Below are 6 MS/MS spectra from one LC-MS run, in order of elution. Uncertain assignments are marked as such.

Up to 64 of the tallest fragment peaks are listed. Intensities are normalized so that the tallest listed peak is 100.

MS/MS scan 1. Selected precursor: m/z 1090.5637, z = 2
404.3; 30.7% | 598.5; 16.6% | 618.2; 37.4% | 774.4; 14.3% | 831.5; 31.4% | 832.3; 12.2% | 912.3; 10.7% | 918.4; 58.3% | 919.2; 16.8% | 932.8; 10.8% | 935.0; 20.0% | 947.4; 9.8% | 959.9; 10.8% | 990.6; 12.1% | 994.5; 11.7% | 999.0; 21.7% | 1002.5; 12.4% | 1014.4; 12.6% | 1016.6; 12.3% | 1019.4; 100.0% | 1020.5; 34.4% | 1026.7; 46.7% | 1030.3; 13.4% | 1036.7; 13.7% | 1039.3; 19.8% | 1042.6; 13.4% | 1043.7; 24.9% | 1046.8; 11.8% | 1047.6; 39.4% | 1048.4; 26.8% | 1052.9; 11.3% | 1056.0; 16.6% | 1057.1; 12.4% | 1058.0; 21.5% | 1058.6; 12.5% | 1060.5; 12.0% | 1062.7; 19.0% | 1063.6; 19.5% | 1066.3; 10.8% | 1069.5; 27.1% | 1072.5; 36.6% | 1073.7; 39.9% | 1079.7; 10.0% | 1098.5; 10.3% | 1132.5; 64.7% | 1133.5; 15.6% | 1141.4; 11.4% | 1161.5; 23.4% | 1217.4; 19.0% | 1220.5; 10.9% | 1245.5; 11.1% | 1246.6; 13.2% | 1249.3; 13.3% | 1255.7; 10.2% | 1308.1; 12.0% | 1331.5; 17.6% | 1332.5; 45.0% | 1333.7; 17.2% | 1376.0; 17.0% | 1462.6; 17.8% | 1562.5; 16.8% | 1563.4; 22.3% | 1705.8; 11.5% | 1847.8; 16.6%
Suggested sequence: IAAGYENESLLTSGGVTIAGTR (confidence 90%)
Modifications: none
Explained peaks:
404.3; 30.7% y4 | 598.5; 16.6% unknown | 618.2; 37.4% y6 | 774.4; 14.3% y8 | 831.5; 31.4% y9 | 832.3; 12.2% y9 iso1 | 912.3; 10.7% unknown | 918.4; 58.3% y10 | 919.2; 16.8% y10 iso1 | 932.8; 10.8% unknown | 935.0; 20.0% unknown | 947.4; 9.8% unknown | 959.9; 10.8% unknown | 990.6; 12.1% unknown | 994.5; 11.7% unknown | 999.0; 21.7% unknown | 1002.5; 12.4% unknown | 1014.4; 12.6% unknown | 1016.6; 12.3% unknown | 1019.4; 100.0% y11 | 1020.5; 34.4% y11 iso1 | 1026.7; 46.7% unknown | 1030.3; 13.4% b10-H2O | 1036.7; 13.7% unknown | 1039.3; 19.8% unknown | 1042.6; 13.4% unknown | 1043.7; 24.9% unknown | 1046.8; 11.8% unknown | 1047.6; 39.4% unknown | 1048.4; 26.8% unknown | 1052.9; 11.3% unknown | 1056.0; 16.6% unknown | 1057.1; 12.4% unknown | 1058.0; 21.5% unknown | 1058.6; 12.5% unknown | 1060.5; 12.0% unknown | 1062.7; 19.0% unknown | 1063.6; 19.5% unknown | 1066.3; 10.8% unknown | 1069.5; 27.1% unknown | 1072.5; 36.6% unknown | 1073.7; 39.9% unknown | 1079.7; 10.0% unknown | 1098.5; 10.3% unknown | 1132.5; 64.7% y12 | 1133.5; 15.6% y12 iso1 | 1141.4; 11.4% unknown | 1161.5; 23.4% b11 | 1217.4; 19.0% unknown | 1220.5; 10.9% unknown | 1245.5; 11.1% y13 or b12-NH3 | 1246.6; 13.2% unknown | 1249.3; 13.3% unknown | 1255.7; 10.2% unknown | 1308.1; 12.0% unknown | 1331.5; 17.6% b13-H2O | 1332.5; 45.0% y14 | 1333.7; 17.2% y14 iso1 | 1376.0; 17.0% unknown | 1462.6; 17.8% unknown | 1562.5; 16.8% b16 | 1563.4; 22.3% unknown | 1705.8; 11.5% unknown | 1847.8; 16.6% b19

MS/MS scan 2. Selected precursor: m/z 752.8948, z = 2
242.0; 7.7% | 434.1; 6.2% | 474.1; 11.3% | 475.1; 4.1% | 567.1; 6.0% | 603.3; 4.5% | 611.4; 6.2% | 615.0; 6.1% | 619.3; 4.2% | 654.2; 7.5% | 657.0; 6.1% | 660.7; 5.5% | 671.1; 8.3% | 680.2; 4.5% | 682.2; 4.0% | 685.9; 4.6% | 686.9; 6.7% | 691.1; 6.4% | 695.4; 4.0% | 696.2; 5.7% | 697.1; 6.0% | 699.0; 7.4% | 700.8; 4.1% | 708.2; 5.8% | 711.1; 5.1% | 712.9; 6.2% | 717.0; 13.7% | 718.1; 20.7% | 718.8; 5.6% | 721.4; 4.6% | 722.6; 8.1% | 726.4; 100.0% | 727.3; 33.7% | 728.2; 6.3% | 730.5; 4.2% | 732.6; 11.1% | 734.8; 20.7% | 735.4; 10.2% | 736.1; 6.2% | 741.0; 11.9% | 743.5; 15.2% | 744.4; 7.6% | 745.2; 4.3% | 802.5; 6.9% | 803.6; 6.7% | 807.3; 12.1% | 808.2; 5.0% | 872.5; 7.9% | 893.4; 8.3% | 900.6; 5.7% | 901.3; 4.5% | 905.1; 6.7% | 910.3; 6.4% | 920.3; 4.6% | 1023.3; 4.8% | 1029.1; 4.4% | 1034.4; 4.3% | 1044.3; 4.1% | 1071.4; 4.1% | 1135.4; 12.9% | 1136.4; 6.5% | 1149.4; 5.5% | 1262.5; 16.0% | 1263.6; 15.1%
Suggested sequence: unknown

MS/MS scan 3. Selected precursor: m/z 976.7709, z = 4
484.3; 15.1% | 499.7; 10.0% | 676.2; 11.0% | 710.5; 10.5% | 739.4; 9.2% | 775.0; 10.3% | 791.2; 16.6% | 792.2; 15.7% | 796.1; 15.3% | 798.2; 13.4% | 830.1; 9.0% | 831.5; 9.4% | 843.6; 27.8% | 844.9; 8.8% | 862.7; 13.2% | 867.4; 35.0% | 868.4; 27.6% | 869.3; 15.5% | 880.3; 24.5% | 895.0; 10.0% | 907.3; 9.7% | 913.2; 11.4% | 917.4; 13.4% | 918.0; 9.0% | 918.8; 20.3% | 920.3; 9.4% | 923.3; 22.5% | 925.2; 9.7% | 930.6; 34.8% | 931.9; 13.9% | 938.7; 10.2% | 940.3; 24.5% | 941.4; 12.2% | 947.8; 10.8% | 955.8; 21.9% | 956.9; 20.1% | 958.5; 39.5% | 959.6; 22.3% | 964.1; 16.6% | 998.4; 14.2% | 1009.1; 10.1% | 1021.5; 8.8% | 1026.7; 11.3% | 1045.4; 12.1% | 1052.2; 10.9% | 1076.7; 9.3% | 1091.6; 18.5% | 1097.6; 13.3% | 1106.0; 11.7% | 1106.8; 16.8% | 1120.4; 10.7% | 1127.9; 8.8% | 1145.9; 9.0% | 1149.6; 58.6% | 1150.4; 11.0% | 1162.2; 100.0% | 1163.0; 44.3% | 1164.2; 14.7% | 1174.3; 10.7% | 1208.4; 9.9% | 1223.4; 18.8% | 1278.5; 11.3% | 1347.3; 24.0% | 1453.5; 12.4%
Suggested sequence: AGVIAASTGNHGLSLAYHSTLMGIPC(cam)IIVMPIQAPITK as its M+1 isotope (confidence 85%)
Modifications: carbamidomethylation on C26
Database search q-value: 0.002
Explained peaks:
484.3; 15.1% unknown | 499.7; 10.0% unknown | 676.2; 11.0% unknown | 710.5; 10.5% unknown | 739.4; 9.2% unknown | 775.0; 10.3% unknown | 791.2; 16.6% unknown | 792.2; 15.7% unknown | 796.1; 15.3% unknown | 798.2; 13.4% unknown | 830.1; 9.0% unknown | 831.5; 9.4% unknown | 843.6; 27.8% unknown | 844.9; 8.8% unknown | 862.7; 13.2% unknown | 867.4; 35.0% y8 | 868.4; 27.6% unknown | 869.3; 15.5% unknown | 880.3; 24.5% unknown | 895.0; 10.0% unknown | 907.3; 9.7% unknown | 913.2; 11.4% unknown | 917.4; 13.4% unknown | 918.0; 9.0% unknown | 918.8; 20.3% unknown | 920.3; 9.4% unknown | 923.3; 22.5% unknown | 925.2; 9.7% unknown | 930.6; 34.8% unknown | 931.9; 13.9% unknown | 938.7; 10.2% unknown | 940.3; 24.5% unknown | 941.4; 12.2% unknown | 947.8; 10.8% unknown | 955.8; 21.9% unknown | 956.9; 20.1% unknown | 958.5; 39.5% unknown | 959.6; 22.3% unknown | 964.1; 16.6% unknown | 998.4; 14.2% y9 or y18^2 | 1009.1; 10.1% unknown | 1021.5; 8.8% y28^3 | 1026.7; 11.3% unknown | 1045.4; 12.1% unknown | 1052.2; 10.9% unknown | 1076.7; 9.3% unknown | 1091.6; 18.5% unknown | 1097.6; 13.3% y10 | 1106.0; 11.7% unknown | 1106.8; 16.8% unknown | 1120.4; 10.7% unknown | 1127.9; 8.8% unknown | 1145.9; 9.0% unknown | 1149.6; 58.6% b13 | 1150.4; 11.0% unknown | 1162.2; 100.0% b24^2 | 1163.0; 44.3% unknown | 1164.2; 14.7% unknown | 1174.3; 10.7% unknown | 1208.4; 9.9% unknown | 1223.4; 18.8% unknown | 1278.5; 11.3% unknown | 1347.3; 24.0% b27^2 | 1453.5; 12.4% b29^2

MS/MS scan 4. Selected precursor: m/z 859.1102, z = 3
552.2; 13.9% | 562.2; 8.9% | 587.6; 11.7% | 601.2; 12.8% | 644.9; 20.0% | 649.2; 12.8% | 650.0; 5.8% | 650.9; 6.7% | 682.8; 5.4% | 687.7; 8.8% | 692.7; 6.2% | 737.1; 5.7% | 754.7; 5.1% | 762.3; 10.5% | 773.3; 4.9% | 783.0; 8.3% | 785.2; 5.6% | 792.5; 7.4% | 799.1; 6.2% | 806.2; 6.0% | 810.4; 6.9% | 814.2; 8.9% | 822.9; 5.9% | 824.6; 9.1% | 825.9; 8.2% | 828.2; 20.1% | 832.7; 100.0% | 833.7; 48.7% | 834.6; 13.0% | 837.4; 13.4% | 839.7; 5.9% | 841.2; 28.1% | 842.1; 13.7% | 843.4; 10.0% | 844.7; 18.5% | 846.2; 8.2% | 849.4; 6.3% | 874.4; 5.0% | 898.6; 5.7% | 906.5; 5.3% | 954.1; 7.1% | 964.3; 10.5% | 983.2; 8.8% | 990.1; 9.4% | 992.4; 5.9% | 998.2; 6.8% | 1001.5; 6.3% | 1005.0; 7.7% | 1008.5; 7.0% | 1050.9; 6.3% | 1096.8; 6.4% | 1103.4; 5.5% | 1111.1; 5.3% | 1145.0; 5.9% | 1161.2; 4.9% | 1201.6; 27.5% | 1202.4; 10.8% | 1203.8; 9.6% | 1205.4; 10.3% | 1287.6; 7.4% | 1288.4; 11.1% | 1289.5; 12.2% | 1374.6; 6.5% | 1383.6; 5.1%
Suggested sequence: FAIQSN(deam)GAEALALSPQTLLSC(cam)NIR (confidence 70%); else FAIQ(deam)SNGAEALALSPQTLLSC(cam)NIR (confidence 5%)
Explained peaks, taking the likeliest candidate:
552.2; 13.9% unknown | 562.2; 8.9% y4 | 587.6; 11.7% b12^2 | 601.2; 12.8% y10^2 | 644.9; 20.0% unknown | 649.2; 12.8% y5 | 650.0; 5.8% unknown | 650.9; 6.7% unknown | 682.8; 5.4% unknown | 687.7; 8.8% b14^2 | 692.7; 6.2% unknown | 737.1; 5.7% unknown | 754.7; 5.1% unknown | 762.3; 10.5% y6 | 773.3; 4.9% b8-NH3 | 783.0; 8.3% unknown | 785.2; 5.6% unknown | 792.5; 7.4% unknown | 799.1; 6.2% unknown | 806.2; 6.0% unknown | 810.4; 6.9% unknown | 814.2; 8.9% unknown | 822.9; 5.9% unknown | 824.6; 9.1% unknown | 825.9; 8.2% unknown | 828.2; 20.1% unknown | 832.7; 100.0% unknown | 833.7; 48.7% unknown | 834.6; 13.0% unknown | 837.4; 13.4% unknown | 839.7; 5.9% unknown | 841.2; 28.1% unknown | 842.1; 13.7% unknown | 843.4; 10.0% unknown | 844.7; 18.5% unknown | 846.2; 8.2% unknown | 849.4; 6.3% unknown | 874.4; 5.0% unknown | 898.6; 5.7% unknown | 906.5; 5.3% unknown | 954.1; 7.1% unknown | 964.3; 10.5% b19^2 | 983.2; 8.8% unknown | 990.1; 9.4% unknown | 992.4; 5.9% unknown | 998.2; 6.8% unknown | 1001.5; 6.3% unknown | 1005.0; 7.7% unknown | 1008.5; 7.0% unknown | 1050.9; 6.3% unknown | 1096.8; 6.4% unknown | 1103.4; 5.5% b11 | 1111.1; 5.3% unknown | 1145.0; 5.9% unknown | 1161.2; 4.9% unknown | 1201.6; 27.5% y10 | 1202.4; 10.8% unknown | 1203.8; 9.6% unknown | 1205.4; 10.3% unknown | 1287.6; 7.4% b13 | 1288.4; 11.1% y11 | 1289.5; 12.2% unknown | 1374.6; 6.5% b14 | 1383.6; 5.1% unknown

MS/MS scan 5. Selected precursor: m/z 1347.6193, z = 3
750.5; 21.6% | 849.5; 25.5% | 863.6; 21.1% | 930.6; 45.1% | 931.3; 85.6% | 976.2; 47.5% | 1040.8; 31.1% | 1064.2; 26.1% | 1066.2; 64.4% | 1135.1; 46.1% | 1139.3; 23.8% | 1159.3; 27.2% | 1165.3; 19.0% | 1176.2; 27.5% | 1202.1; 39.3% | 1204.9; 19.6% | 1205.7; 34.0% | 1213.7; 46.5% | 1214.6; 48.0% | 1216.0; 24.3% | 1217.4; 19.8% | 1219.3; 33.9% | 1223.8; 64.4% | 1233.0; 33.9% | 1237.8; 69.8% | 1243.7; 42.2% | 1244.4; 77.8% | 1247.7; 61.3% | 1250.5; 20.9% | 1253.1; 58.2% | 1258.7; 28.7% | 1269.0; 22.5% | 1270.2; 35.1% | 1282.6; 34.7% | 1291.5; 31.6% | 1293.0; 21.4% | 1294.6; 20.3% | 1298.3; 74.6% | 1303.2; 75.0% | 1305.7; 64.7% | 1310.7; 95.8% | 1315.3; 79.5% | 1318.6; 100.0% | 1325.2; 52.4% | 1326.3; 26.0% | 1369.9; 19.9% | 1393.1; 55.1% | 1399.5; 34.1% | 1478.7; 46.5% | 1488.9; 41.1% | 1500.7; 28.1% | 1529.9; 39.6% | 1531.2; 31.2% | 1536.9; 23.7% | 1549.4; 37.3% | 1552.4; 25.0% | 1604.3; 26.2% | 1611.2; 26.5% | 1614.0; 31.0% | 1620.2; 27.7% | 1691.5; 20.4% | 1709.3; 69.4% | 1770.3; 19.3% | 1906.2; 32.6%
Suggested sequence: LGLGIDEDEPIQIEEASVGDVPPLEGEADDASRMEEVD as its M+2 isotope (confidence 70%)
Explained peaks:
750.5; 21.6% unknown | 849.5; 25.5% unknown | 863.6; 21.1% unknown | 930.6; 45.1% y17^2 | 931.3; 85.6% unknown | 976.2; 47.5% unknown | 1040.8; 31.1% b20^2 | 1064.2; 26.1% unknown | 1066.2; 64.4% y20^2 | 1135.1; 46.1% unknown | 1139.3; 23.8% b22^2 | 1159.3; 27.2% y22^2 | 1165.3; 19.0% unknown | 1176.2; 27.5% unknown | 1202.1; 39.3% unknown | 1204.9; 19.6% unknown | 1205.7; 34.0% unknown | 1213.7; 46.5% unknown | 1214.6; 48.0% unknown | 1216.0; 24.3% unknown | 1217.4; 19.8% unknown | 1219.3; 33.9% unknown | 1223.8; 64.4% unknown | 1233.0; 33.9% unknown | 1237.8; 69.8% unknown | 1243.7; 42.2% unknown | 1244.4; 77.8% b24^2 | 1247.7; 61.3% unknown | 1250.5; 20.9% y24-NH3^2 or y24-H2O^2 | 1253.1; 58.2% unknown | 1258.7; 28.7% unknown | 1269.0; 22.5% unknown | 1270.2; 35.1% unknown | 1282.6; 34.7% unknown | 1291.5; 31.6% unknown | 1293.0; 21.4% unknown | 1294.6; 20.3% unknown | 1298.3; 74.6% unknown | 1303.2; 75.0% unknown | 1305.7; 64.7% unknown | 1310.7; 95.8% unknown | 1315.3; 79.5% unknown | 1318.6; 100.0% unknown | 1325.2; 52.4% unknown | 1326.3; 26.0% unknown | 1369.9; 19.9% unknown | 1393.1; 55.1% unknown | 1399.5; 34.1% unknown | 1478.7; 46.5% unknown | 1488.9; 41.1% unknown | 1500.7; 28.1% y28^2 | 1529.9; 39.6% unknown | 1531.2; 31.2% unknown | 1536.9; 23.7% unknown | 1549.4; 37.3% y29^2 | 1552.4; 25.0% b30^2 or y14 | 1604.3; 26.2% unknown | 1611.2; 26.5% unknown | 1614.0; 31.0% y30^2 | 1620.2; 27.7% unknown | 1691.5; 20.4% unknown | 1709.3; 69.4% b33^2 | 1770.3; 19.3% unknown | 1906.2; 32.6% unknown

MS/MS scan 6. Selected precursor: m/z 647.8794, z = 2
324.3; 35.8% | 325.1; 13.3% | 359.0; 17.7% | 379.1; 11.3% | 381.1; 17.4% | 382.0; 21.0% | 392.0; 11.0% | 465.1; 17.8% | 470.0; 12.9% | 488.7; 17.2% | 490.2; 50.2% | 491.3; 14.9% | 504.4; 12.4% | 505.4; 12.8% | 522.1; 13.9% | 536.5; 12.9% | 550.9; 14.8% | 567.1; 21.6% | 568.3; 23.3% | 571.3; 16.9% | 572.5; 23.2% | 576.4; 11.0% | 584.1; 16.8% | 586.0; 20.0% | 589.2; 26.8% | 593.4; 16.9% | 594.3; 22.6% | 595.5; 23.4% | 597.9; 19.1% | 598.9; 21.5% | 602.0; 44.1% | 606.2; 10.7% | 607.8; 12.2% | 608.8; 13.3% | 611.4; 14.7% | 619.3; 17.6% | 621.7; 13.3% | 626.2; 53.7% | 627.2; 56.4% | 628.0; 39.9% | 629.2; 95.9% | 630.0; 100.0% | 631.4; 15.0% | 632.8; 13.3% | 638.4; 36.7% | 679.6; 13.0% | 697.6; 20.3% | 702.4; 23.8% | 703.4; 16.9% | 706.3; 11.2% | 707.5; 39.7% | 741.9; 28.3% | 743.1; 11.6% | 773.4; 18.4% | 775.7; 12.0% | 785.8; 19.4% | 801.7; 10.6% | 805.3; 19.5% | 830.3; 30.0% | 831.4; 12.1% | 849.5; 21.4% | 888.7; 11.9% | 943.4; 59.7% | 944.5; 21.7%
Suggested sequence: (cam)-FFIGAIVPVFK (confidence 70%)
Explained peaks:
324.3; 35.8% unknown | 325.1; 13.3% unknown | 359.0; 17.7% unknown | 379.1; 11.3% unknown | 381.1; 17.4% unknown | 382.0; 21.0% unknown | 392.0; 11.0% unknown | 465.1; 17.8% b3 | 470.0; 12.9% unknown | 488.7; 17.2% unknown | 490.2; 50.2% y4 | 491.3; 14.9% y4 iso1 | 504.4; 12.4% unknown | 505.4; 12.8% unknown | 522.1; 13.9% b4 | 536.5; 12.9% unknown | 550.9; 14.8% unknown | 567.1; 21.6% unknown | 568.3; 23.3% unknown | 571.3; 16.9% unknown | 572.5; 23.2% unknown | 576.4; 11.0% unknown | 584.1; 16.8% unknown | 586.0; 20.0% unknown | 589.2; 26.8% y5 | 593.4; 16.9% unknown | 594.3; 22.6% unknown | 595.5; 23.4% unknown | 597.9; 19.1% unknown | 598.9; 21.5% unknown | 602.0; 44.1% unknown | 606.2; 10.7% unknown | 607.8; 12.2% unknown | 608.8; 13.3% unknown | 611.4; 14.7% unknown | 619.3; 17.6% unknown | 621.7; 13.3% unknown | 626.2; 53.7% unknown | 627.2; 56.4% unknown | 628.0; 39.9% unknown | 629.2; 95.9% unknown | 630.0; 100.0% unknown | 631.4; 15.0% unknown | 632.8; 13.3% unknown | 638.4; 36.7% unknown | 679.6; 13.0% unknown | 697.6; 20.3% unknown | 702.4; 23.8% y6 | 703.4; 16.9% unknown | 706.3; 11.2% b6 | 707.5; 39.7% unknown | 741.9; 28.3% unknown | 743.1; 11.6% unknown | 773.4; 18.4% y7 | 775.7; 12.0% unknown | 785.8; 19.4% unknown | 801.7; 10.6% unknown | 805.3; 19.5% b7 | 830.3; 30.0% unknown | 831.4; 12.1% unknown | 849.5; 21.4% unknown | 888.7; 11.9% unknown | 943.4; 59.7% y9 | 944.5; 21.7% y9 iso1

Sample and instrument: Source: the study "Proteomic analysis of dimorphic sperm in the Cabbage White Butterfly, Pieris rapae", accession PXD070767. Source organism: Pieris rapae rapae. The study characterizes the sperm proteome of the Cabbage White butterfly, comparing fertilizing eupyrene sperm with anucleate apyrene sperm. Sperm morphs were separated by panning from wild-caught adult males, pooled three males per biological replicate (six per morph), and analyzed label-free with technical replicates. The sample: health: wild-caught adult male. The protease here was trypsin. Spectra were recorded on Orbitrap Fusion Lumos using CID fragmentation. Low-resolution MS/MS; allow 0.5 m/z on fragment masses.